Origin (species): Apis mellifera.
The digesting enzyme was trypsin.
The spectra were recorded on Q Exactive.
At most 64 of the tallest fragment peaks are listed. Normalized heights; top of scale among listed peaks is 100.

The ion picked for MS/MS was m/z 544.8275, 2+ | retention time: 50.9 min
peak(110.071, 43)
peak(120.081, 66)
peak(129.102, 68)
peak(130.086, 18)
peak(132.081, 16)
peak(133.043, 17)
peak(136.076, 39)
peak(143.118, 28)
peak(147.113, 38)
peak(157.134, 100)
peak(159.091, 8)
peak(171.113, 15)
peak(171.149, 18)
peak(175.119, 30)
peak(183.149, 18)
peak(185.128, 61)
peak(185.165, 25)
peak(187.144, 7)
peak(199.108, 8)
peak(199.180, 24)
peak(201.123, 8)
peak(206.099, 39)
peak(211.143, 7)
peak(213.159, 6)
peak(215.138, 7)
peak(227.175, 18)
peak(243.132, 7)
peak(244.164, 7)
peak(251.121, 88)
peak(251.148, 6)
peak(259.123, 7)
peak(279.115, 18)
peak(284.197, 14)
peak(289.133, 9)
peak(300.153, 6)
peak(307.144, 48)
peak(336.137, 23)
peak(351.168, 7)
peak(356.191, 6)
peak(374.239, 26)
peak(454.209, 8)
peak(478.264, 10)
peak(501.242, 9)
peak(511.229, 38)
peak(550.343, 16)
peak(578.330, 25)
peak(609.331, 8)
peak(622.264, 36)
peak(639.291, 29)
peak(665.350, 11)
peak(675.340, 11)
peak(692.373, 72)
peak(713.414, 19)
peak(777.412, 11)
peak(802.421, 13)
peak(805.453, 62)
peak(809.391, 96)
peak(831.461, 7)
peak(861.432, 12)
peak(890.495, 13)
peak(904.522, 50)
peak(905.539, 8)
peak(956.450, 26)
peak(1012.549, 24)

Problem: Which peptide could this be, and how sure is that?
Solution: AIVLNGFGGLK (99%)

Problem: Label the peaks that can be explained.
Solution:
- y_1, 147.11
- y_4, 374.24
- y_6, 578.33
- y_7, 692.37
- y_8, 805.45
- y_9, 904.52
- b_2, 185.13
- b_3, 284.20
- y_1-H2O, 129.10
- y_1-NH3, 130.09
- y_7-NH3, 675.34
- a_2, 157.13
- immonium F, 120.08
Likely interfering peptide: MFGIQGFC[Carbamidomethyl]K (2+), giving b_2 279.12, y_2 307.14, b_3 336.14, y_3 454.21, y_4 511.23, y_5 639.29